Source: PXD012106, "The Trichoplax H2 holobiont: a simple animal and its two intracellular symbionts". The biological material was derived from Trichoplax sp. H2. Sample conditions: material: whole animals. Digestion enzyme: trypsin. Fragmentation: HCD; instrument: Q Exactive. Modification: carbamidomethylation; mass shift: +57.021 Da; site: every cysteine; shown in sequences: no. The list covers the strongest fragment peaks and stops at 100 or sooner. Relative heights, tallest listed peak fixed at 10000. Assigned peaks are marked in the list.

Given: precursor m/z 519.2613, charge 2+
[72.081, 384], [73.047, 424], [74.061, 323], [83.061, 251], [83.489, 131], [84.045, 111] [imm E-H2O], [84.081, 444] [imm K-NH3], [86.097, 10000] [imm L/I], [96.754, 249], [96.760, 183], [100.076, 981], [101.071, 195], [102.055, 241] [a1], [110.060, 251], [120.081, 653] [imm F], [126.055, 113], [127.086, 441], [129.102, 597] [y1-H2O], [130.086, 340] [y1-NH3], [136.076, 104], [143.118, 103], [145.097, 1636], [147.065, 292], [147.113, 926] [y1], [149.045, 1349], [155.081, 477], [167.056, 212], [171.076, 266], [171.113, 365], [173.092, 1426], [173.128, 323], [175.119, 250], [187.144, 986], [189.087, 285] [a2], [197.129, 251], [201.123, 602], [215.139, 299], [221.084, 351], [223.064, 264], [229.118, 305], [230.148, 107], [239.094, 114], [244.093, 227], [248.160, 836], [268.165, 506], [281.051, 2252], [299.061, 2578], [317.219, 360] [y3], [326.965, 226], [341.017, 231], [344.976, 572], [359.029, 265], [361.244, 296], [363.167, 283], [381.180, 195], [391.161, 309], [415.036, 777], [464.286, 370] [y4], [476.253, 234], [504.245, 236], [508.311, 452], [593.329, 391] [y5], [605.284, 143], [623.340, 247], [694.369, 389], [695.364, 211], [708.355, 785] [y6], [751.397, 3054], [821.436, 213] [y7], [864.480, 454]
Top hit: ESLDEFGLK
P(correct): 99%
Mods: none; Elemental formula: C46H72N10O17; Monoisotopic mass: 1036.5077 Da; Share of listed intensity explained: 35%; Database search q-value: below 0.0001; Protein match: threonine--tRNA ligase (TRIADDRAFT_50865, B3S7Z1); Location: 480-488; Observed mass: 1036.508 Da